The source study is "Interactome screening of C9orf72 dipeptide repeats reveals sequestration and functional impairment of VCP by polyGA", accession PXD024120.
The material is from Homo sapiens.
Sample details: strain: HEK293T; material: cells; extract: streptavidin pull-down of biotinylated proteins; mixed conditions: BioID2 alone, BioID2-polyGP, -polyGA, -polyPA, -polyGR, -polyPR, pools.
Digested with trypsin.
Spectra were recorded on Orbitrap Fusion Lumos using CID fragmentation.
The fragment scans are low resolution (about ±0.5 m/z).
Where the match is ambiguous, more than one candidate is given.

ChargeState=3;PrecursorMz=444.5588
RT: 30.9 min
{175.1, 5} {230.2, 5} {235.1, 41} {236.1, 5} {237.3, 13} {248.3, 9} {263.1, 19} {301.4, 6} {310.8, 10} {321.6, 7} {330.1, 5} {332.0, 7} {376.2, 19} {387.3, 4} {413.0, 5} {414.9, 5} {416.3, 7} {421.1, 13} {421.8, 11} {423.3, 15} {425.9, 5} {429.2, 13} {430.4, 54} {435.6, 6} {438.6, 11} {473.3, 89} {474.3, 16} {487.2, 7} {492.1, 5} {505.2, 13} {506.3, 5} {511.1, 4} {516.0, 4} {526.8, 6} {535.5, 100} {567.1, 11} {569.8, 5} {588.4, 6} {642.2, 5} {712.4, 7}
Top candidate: DFSHPQM(+15.99)PK(+229.16)
How sure: 0.99
Competing matches: none
Elemental formula: C56[13C]4H91N14[15N]O17S
Monoisotopic mass: 1330.6543 Da
Error: +0.2 ppm
Bond coverage: 5 of 8
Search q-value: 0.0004
Protein: T-complex protein 1 subunit epsilon (CCT5, P48643)
Position in protein: 233-241
Order taken from the database: D1-F2, S3-H4, P5-Q6
Peak annotations: 376.2 y1, 473.3 y2, 237.3 y2++, 310.8 y3++, 423.3 y5++, 535.5 y7++, 263.1 b2, 487.2 b4, 712.4 b6, 430.4 b7++, 332.0 b3-H2O, 421.1 b7-H2O++, 235.1 a2, 438.6 parent-H2O+++, 474.3 y2 isotope